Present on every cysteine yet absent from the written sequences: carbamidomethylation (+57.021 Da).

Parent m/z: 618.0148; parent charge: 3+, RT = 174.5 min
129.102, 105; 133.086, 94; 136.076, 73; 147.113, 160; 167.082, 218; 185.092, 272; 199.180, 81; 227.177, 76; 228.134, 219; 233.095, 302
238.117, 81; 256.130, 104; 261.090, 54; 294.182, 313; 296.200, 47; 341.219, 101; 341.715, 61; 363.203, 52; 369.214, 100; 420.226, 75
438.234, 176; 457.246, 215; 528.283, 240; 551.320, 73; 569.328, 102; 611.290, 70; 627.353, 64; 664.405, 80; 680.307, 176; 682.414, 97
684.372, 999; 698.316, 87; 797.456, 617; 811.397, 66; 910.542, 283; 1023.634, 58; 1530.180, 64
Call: EMPSALSILLLGVAYFK [very high]
PTMs: none | Theoretical neutral mass: 1851.0216 Da | Precursor mass error: +0.5 ppm | Bond coverage: 10 of 16 | From protein: Pigment epithelium-derived factor (Serpinf1, P97298) | Protein positions: 197-213 | Species: Mus musculus | Precursor neutral mass: 1851.023 Da
Peak labels:
  129.102 y1-H2O
  136.076 imm. Y
  147.113 y1
  167.082 PS-H2O internal
  185.092 PS internal
  199.180 IL-CO internal
  227.177 IL internal
  228.134 GVA internal
  233.095 a2
  256.130 y4-NH3^2+
  261.090 b2
  294.182 y2
  341.219 LGVA internal
  369.214 PSAL internal
  457.246 y3
  528.283 y4
  569.328 PSALSI internal
  611.290 b6-H2O
  627.353 y5
  684.372 y6
  698.316 b7-H2O
  797.456 y7
  811.397 b8-H2O
  910.542 y8
  1023.634 y9

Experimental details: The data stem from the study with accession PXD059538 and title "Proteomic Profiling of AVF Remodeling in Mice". Taxonomy: Mus musculus. Conditions of this sample: material: inferior vena cava tissue; time: postoperative day 7. The enzyme used for digestion was trypsin. Instrument of acquisition: Q Exactive HF.